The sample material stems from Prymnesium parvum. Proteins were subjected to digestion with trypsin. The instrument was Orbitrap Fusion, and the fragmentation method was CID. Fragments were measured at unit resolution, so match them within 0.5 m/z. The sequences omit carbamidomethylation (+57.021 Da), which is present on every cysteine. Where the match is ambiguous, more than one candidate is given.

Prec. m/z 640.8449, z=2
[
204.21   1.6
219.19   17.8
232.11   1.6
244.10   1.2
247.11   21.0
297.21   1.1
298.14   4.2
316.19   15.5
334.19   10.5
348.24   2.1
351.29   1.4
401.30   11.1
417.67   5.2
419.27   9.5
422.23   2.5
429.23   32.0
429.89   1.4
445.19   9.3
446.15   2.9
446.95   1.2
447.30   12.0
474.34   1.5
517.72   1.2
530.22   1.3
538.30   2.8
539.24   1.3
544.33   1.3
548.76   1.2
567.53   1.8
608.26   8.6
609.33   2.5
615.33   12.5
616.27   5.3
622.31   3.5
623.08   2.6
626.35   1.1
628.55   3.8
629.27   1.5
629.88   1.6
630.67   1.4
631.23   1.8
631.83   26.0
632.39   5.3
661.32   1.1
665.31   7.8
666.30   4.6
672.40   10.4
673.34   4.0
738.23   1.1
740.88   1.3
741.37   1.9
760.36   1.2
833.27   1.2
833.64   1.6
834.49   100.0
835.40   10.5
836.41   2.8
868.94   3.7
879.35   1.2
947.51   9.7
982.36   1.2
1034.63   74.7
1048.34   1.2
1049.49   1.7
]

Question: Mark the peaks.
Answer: y4 (422.23) | y6 (622.31) | y8 (834.49) | y8^2 (417.67) | y9 (947.51) | y10 (1034.63) | b2 (247.11) | b3 (334.19) | b4 (447.30) | b3-18 (316.19) | b4-18 (429.23) | a2 (219.19) | a4 (419.27) | p-18^2 (631.83) | y8 M+1 (835.40)

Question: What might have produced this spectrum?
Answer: FVSLPDSIAGFK [very strong, 99%]

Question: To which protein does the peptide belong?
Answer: ATP synthase subunit beta (AB1Y20_021215, A0AB34JI36), residues 456 to 467.

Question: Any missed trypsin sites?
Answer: No, none.

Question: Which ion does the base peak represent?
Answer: The signal at m/z 834.49 is annotated y8: the last 8 residues (PDSIAGFK), charge 1+.

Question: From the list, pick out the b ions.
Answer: b2, b3 and b4.